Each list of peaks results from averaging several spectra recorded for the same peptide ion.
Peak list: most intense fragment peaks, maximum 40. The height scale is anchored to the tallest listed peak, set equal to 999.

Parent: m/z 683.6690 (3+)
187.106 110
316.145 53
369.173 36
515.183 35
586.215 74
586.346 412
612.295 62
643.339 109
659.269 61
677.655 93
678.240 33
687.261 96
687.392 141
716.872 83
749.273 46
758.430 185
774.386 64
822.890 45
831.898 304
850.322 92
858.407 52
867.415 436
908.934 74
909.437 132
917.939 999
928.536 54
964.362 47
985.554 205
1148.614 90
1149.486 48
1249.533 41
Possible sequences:
1. DVTADDFHYGGLATPGTALK - 99%
Calculated monoisotopic mass: 2047.9851 Da | Order not fixed by the main ion series: D1-V2, G11-L12, P15-K20
Assigned peaks: 586.346 [y6]; 687.392 [y7]; 758.430 [y8]; 928.536 [y10]; 985.554 [y11]; 1148.614 [y12]; 643.339 [y13²⁺]; 716.872 [y14²⁺]; 774.386 [y15²⁺]; 831.898 [y16²⁺]; 867.415 [y17²⁺]; 917.939 [y18²⁺]; 612.295 [y18³⁺]; 316.145 [b3]; 822.890 [y16-H2O²⁺]; 858.407 [y17-H2O²⁺]; 908.934 [y18-H2O²⁺]; 369.173 [b4-H2O]; 187.106 [a2]; 677.655 [prec-H2O³⁺]; 515.183 [int(DDFH)]; 909.437 [y18-H2O²⁺ isotope]

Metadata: This sample is of Zea mays origin. Fragmentation was carried out by CID.